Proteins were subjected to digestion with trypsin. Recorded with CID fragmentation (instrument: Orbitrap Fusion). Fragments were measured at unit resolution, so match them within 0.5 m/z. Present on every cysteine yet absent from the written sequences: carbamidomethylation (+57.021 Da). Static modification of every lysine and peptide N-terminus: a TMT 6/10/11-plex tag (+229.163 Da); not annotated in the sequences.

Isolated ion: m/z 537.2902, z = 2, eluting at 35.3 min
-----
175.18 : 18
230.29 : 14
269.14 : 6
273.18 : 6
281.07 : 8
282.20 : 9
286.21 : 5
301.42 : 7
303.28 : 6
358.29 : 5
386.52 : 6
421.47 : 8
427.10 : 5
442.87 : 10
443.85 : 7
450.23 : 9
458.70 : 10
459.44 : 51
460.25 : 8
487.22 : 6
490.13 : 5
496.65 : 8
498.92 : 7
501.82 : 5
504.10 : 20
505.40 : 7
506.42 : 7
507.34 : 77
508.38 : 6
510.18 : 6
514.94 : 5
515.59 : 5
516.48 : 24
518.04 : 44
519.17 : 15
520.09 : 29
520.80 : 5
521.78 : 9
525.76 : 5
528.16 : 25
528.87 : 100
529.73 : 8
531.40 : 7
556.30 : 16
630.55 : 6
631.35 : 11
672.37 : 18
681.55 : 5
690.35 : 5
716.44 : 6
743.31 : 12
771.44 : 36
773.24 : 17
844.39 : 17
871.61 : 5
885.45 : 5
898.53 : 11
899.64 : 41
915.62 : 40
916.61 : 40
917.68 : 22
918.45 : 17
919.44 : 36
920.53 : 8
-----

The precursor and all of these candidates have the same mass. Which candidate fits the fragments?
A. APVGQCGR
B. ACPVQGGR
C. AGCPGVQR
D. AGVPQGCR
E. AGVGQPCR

The answer is C, AGCPGVQR. b and y ions that find a matching peak: 5 for A, 5 for B, 13 for C, 7 for D and 7 for E.

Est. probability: 99%
Assignments: 175.18 y1; 303.28 y2; 459.44 y4; 230.29 y4^2+; 556.30 y5; 716.44 y6; 773.24 y7; 301.42 b1; 358.29 b2; 518.04 b3; 672.37 b5; 771.44 b6; 899.64 b7; 286.21 y2-NH3; 273.18 a1; 528.16 precursor-H2O^2+; 460.25 y4 isotope; 519.17 b3 isotope